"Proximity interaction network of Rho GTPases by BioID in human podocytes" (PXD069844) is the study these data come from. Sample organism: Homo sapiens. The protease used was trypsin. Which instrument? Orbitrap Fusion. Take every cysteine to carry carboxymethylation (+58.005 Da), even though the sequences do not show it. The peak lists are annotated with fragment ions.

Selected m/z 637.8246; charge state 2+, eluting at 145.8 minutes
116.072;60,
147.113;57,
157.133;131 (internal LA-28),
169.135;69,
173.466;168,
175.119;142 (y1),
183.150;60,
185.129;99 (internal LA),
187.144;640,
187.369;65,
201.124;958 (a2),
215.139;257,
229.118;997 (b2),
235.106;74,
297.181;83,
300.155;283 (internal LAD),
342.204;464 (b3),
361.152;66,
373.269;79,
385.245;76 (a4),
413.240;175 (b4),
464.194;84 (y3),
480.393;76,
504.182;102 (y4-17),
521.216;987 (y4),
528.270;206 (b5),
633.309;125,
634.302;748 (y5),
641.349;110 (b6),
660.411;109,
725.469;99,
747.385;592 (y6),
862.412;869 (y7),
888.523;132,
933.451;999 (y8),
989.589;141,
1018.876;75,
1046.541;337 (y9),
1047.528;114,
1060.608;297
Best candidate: DLLADLIGCQR
P(correct): 0.99
Formula: C53H91N15O19S; Cleavages seen: 8 of 10; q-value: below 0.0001; Species: Homo sapiens; Precursor neutral mass: 1273.635 Da